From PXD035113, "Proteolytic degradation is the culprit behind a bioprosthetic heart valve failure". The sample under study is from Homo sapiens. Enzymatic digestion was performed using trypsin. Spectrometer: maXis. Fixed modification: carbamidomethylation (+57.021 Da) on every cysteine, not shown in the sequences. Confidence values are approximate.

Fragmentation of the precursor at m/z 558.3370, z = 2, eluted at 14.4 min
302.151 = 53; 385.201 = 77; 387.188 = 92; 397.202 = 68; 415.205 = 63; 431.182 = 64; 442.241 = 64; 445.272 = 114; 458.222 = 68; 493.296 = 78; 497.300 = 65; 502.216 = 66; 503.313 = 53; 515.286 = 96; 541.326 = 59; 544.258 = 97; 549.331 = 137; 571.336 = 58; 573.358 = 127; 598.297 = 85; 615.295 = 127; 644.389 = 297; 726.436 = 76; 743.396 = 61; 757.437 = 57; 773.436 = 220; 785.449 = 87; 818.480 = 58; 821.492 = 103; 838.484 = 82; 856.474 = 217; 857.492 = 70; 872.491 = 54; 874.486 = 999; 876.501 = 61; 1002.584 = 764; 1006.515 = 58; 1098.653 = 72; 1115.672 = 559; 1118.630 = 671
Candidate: LKTEAEIALK (99%)
Chemical formula: C50H90N12O16 | Monoisotopic mass: 1114.6598 Da | Precursor mass error: -0.3 ppm | Explained intensity: 44% | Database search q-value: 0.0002 | Protein: Plectin (PLEC, Q15149) | Position in protein: 1985-1994 | Organism: Homo sapiens | Observed mass: 1114.659 Da | Residues the ladder does not order: E6-A8, L9-K10
Matched peaks: 874.486 -> y8, 1002.584 -> y9, 644.389 -> y6, 773.436 -> y7, 856.474 -> b8, 549.331 -> prec-H2O 2+, 573.358 -> y5